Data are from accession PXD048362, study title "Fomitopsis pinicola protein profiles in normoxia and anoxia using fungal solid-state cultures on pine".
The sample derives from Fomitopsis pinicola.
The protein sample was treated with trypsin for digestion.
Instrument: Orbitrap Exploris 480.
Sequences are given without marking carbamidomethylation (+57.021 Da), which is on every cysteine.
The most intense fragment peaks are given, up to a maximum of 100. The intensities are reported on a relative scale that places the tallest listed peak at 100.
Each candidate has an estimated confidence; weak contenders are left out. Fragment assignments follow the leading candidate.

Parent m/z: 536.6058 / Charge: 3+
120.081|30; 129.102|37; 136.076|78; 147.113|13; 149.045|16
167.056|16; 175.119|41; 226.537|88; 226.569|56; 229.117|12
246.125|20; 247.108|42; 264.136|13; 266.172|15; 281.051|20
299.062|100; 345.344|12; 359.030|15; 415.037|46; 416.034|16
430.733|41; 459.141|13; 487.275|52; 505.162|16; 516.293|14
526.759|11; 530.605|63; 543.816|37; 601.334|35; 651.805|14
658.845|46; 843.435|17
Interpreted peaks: {"175.119": "y1 +R", "266.172": "y4^2+ +SRI", "430.733": "y7^2+ +AEE", "487.275": "y8^2+ +L", "543.816": "y9^2+ +I", "601.334": "y10^2+ +D", "658.845": "y11^2+ +D", "843.435": "y7-17", "651.805": "b11-18^2+", "264.136": "a2", "530.605": "parent-18^3+", "229.117": "int(DI)", "136.076": "immonium Y"}
Sequence: QYDDILAEESRIR
Confidence in the match: secure
Other candidates: n/a
PTMs: none | Chemical formula: C68H110N20O25 | Calculated mass: 1606.7951 Da | Error: +0.3 ppm | Intensity explained: 44% | Backbone bonds with an ion: 7 of 12 | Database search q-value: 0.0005 | Residues the ladder does not order: Q1-Y2, A7-E9, S10-I12